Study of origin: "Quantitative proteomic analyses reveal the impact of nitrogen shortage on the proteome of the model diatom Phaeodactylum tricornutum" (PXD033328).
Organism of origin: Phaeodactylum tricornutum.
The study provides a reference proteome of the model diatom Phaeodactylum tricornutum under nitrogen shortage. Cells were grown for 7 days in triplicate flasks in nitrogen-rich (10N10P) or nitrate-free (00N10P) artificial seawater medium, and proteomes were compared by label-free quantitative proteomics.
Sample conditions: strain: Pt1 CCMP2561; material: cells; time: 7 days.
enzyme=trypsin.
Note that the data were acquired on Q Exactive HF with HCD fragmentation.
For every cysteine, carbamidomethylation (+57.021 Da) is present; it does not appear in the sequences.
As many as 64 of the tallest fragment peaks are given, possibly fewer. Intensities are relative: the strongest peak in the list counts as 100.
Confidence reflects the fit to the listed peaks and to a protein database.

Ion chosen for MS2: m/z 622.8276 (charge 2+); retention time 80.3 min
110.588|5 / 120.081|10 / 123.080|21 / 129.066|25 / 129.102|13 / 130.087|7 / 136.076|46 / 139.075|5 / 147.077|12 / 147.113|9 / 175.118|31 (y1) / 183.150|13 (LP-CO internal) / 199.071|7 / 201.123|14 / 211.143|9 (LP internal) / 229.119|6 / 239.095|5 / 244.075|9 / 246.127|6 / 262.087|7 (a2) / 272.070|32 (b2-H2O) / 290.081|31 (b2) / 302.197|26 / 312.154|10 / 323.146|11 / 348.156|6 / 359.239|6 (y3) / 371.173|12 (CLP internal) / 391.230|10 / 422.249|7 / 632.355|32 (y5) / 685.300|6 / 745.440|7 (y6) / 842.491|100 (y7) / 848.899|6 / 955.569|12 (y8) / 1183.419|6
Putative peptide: ECLPICIALR
Conf.: 99%
Mods: only the fixed ones; Formula: C53H93N15O15S2; Calculated monoisotopic mass: 1243.6417 Da; Mass error: -0.8 ppm; Explained intensity: 51%; Bonds covered: 6 of 9; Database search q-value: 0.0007; Taxon: Phaeodactylum tricornutum